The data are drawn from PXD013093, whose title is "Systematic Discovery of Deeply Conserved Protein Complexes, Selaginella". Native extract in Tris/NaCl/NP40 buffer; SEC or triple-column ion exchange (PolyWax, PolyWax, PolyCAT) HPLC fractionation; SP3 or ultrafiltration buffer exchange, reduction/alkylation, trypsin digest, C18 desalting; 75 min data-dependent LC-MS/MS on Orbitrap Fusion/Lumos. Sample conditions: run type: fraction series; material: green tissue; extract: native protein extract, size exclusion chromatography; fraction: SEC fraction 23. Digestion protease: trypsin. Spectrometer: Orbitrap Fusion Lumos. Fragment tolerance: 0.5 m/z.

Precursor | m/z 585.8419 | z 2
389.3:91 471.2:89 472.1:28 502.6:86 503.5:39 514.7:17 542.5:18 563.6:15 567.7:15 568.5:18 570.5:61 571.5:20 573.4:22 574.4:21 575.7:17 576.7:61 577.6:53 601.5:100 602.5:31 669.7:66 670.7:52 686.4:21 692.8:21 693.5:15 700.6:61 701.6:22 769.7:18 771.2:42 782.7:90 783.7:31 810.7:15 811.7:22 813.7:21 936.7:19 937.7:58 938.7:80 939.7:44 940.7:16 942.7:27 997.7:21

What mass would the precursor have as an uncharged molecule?
Taking the proton mass 1.00728 off the m/z and then multiplying by 2 gives 1169.669 Da.

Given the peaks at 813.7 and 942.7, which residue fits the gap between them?
The difference is 129.0, which corresponds to glutamate (E), residue mass 129.0.

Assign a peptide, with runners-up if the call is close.
LDELVVLNQK - 99%

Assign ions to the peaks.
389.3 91 y3
471.2 89 b4
472.1 28 b4 M+1
502.6 86 y4
503.5 39 y4 M+1
514.7 17 unknown
542.5 18 a5
563.6 15 unknown
567.7 15 unknown
568.5 18 unknown
570.5 61 b5
571.5 20 b5 M+1
573.4 22 unknown
574.4 21 unknown
575.7 17 unknown
576.7 61 precursor-18^2
577.6 53 unknown
601.5 100 y5
602.5 31 y5 M+1
669.7 66 b6
670.7 52 unknown
686.4 21 unknown
692.8 21 unknown
693.5 15 unknown
700.6 61 y6
701.6 22 y6 M+1
769.7 18 unknown
771.2 42 unknown
782.7 90 b7
783.7 31 b7 M+1
810.7 15 unknown
811.7 22 unknown
813.7 21 y7
936.7 19 unknown
937.7 58 unknown
938.7 80 unknown
939.7 44 unknown
940.7 16 unknown
942.7 27 y8
997.7 21 unknown

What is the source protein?
magnesium-protoporphyrin IX monomethyl ester (oxidative) cyclase (SELMODRAFT_89989, D8RAZ0), residues 302 to 311 (shared; other genes: 1).

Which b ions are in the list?
b4, b5, b6 and b7.

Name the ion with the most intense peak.
The m/z 601.5 peak is y5, meaning the last 5 residues (VLNQK), charge 1+.